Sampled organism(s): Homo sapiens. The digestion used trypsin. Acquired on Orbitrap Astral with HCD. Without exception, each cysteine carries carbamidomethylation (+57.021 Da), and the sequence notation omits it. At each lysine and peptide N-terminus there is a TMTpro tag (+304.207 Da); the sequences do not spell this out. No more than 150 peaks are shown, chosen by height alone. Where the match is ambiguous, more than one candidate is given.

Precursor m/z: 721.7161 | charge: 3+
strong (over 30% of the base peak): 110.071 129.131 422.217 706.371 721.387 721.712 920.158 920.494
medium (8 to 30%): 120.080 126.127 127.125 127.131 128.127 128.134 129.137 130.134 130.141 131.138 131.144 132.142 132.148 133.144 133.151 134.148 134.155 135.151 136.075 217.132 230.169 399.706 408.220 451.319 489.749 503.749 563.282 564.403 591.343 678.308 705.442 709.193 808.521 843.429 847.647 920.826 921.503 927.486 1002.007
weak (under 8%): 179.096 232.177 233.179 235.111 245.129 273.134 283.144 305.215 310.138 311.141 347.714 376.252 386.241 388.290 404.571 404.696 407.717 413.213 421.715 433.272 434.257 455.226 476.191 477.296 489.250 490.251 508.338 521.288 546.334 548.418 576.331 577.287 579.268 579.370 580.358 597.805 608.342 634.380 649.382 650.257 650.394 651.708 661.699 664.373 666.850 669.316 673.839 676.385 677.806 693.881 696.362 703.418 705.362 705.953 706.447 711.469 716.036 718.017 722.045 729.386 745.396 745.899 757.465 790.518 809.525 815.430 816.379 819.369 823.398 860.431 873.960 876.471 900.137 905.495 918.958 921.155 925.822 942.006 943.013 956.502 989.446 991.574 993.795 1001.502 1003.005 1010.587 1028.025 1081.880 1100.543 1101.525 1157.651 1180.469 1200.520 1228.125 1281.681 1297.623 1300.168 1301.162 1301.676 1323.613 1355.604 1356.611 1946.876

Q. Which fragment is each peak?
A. [(451.319, "y1 +K"), (564.403, "y2 +L"), (711.469, "y3 +F"), (808.521, "y4 +P"), (1010.587, "y6 +SD"), (1157.651, "y7 +F"), (729.386, "y9²⁺ +HY"), (376.252, "b1 +A"), (477.296, "b2 +T"), (591.343, "b3 +N"), (706.371, "b4 +D"), (843.429, "b5 +H"), (422.217, "b5²⁺"), (503.749, "b6²⁺ +Y"), (577.287, "b7²⁺ +F"), (1355.604, "b9 +SD"), (678.308, "b9²⁺"), (790.518, "y4-H2O"), (413.213, "b5-H2O²⁺"), (989.446, "b6-NH3"), (669.316, "b9-H2O²⁺"), (815.430, "a5"), (716.036, "precursor-NH3³⁺"), (721.712, "precursor³⁺"), (217.132, "internal-PF-CO"), (245.129, "internal-PF"), (283.144, "internal-YF-CO"), (311.141, "internal-YF"), (110.071, "Imm-H"), (120.080, "Imm-F"), (136.075, "Imm-Y"), (305.215, "cleaved tag"), (126.127, "tag reporter"), (127.125, "tag reporter"), (127.131, "tag reporter"), (128.127, "tag reporter"), (128.134, "tag reporter"), (129.131, "tag reporter"), (129.137, "tag reporter"), (130.134, "tag reporter"), (130.141, "tag reporter"), (131.138, "tag reporter"), (131.144, "tag reporter"), (132.142, "tag reporter"), (132.148, "tag reporter"), (133.144, "tag reporter"), (133.151, "tag reporter"), (134.148, "tag reporter"), (134.155, "tag reporter"), (135.151, "tag reporter"), (722.045, "precursor³⁺+i"), (809.525, "y4+i"), (1356.611, "b9+i")]

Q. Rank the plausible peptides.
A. ATNDHYFSDPFLK
Conf.: near certain, 99%

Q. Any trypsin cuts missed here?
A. There are none.

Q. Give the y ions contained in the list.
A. y1, y2, y3, y4, y6, y7 and y9.